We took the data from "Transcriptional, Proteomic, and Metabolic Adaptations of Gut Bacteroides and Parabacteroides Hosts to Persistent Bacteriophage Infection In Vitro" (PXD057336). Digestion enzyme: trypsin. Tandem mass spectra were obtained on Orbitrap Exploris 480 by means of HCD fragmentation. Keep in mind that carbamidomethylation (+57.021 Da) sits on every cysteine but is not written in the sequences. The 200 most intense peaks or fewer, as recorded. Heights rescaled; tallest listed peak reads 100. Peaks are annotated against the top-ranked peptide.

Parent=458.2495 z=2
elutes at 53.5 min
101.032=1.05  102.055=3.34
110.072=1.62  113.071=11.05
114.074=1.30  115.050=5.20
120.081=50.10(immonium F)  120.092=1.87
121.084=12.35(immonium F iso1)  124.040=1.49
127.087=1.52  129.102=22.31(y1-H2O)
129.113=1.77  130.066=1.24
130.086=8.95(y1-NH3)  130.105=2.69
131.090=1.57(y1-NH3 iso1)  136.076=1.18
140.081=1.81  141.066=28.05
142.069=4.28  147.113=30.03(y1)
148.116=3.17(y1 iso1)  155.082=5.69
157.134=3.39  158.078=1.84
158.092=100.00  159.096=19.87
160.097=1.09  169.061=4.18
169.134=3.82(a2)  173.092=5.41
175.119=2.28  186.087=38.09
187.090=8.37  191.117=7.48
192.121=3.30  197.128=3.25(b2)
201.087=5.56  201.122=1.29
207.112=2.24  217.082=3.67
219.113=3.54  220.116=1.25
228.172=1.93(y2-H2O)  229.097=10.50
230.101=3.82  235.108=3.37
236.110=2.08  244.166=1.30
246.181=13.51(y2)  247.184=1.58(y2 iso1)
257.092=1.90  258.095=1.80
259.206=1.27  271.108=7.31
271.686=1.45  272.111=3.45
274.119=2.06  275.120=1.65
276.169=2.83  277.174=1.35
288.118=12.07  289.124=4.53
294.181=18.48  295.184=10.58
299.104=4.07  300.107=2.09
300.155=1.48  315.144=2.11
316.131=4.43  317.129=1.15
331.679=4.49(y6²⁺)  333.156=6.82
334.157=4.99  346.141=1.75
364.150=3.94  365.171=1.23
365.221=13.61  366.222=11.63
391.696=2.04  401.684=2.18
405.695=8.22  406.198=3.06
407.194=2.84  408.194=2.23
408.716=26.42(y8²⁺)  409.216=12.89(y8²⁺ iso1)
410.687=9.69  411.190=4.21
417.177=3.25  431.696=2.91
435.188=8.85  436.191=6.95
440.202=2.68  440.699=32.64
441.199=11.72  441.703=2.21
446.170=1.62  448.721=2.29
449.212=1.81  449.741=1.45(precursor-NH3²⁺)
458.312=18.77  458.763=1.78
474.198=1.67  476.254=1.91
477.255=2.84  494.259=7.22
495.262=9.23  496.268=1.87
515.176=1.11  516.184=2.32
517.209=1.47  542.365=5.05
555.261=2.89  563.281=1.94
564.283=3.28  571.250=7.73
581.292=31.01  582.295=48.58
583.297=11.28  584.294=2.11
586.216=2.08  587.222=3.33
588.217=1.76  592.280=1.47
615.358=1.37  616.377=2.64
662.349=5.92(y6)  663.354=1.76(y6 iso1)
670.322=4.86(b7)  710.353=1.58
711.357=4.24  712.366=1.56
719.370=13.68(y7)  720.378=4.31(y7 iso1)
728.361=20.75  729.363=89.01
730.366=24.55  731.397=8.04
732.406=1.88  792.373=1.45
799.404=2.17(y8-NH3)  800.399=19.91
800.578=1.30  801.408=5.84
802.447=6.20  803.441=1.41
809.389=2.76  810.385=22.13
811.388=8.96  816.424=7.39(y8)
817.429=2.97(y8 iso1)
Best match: VPGPGFDVK
Match confidence: high, 98%
Modified residues: none; Formula: C43H66N10O12; Theoretical neutral mass: 914.4862 Da; Mass error: -1.9 ppm; Share of listed intensity explained: 20%; Backbone bonds with an ion: 5 of 8; Source protein: Glucose-6-phosphate 1-dehydrogenase (zwf, A0A139KYW3); Protein positions: 395-403; Neutral mass: 914.484 Da; Order not fixed by the main ion series: P4-D7
Probable second peptide in the scan: NAFSEAFK [z=2] - b2 186.087, y2 294.181, b3 333.156, y3 365.221, y4 494.259, y5 581.292, y6 728.361